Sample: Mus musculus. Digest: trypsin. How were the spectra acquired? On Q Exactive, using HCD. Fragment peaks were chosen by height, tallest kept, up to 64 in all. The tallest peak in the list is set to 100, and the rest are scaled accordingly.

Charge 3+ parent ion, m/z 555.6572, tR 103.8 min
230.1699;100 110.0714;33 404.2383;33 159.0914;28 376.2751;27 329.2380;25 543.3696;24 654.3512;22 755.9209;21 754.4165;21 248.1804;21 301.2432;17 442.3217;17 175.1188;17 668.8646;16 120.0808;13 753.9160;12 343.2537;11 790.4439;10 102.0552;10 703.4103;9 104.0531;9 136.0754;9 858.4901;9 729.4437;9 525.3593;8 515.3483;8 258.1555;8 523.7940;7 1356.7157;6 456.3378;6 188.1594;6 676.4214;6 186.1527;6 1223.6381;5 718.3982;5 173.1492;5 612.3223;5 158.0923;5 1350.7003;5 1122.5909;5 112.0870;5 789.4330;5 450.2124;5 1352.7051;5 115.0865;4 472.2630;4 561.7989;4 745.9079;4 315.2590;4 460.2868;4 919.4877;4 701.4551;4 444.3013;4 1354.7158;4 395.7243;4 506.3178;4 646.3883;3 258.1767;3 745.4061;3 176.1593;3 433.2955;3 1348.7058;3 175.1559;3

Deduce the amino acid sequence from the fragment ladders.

Precursor (3+) at m/z 555.6572: neutral mass 1663.950 Da.

y fragments, read from the C-terminus, starting with one water and one proton (19.018):
y1 376.2751: +357.2573 = K(+229.16)
y? 1122.5909: +746.3158 = residues not identified by this step
y? 1223.6381: +101.0472 = T
Step from the final y ion to the whole peptide (MH+): 441.32 = a gap that could be L/I + V, after taking off the terminal +229.16

b ladder, read from the N-terminal end, beginning with a proton (1.007):
b1 329.2380: +328.2307 = V with the terminal +229.16
b2 442.3217: +113.0837 = L/I
b3 543.3696: +101.0479 = T
b4 729.4437: +186.0741 = W
b5 858.4901: +129.0464 = E

From b 858.4901, y 376.2751 and the neutral mass: 431.20 = residues not identified by this step

From these steps alone: (tmt)-VLTWE(431.20 Da)K(tmt). Each L may be isoleucine.

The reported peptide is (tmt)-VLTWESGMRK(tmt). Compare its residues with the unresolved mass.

431.20 Da is SGMR, whose residues add up to 431.195.
Total: 1663.949 Da calculated, 1663.950 Da from the precursor.

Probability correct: 0.99
What each peak is:
ion	m/z
whole tag	230.17
y5^2+	404.24
imm W	159.09
y1	376.28
b1	329.24
b3	543.37
a1	301.24
b2	442.32
y9^2+	668.86
y5-NH3	790.44
imm E	102.06
y4-NH3	703.41
imm M	104.05
b5	858.49
b4	729.44
b3-H2O	525.36
y2-NH3	515.35
y8	1223.64
y8^2+	612.32
y7	1122.59
imm R-NH3	112.09
y7^2+	561.80
y6-NH3	919.49
a4	701.46
y5-NH3^2+	395.72
y3-NH3	646.39
y2-NH3^2+	258.18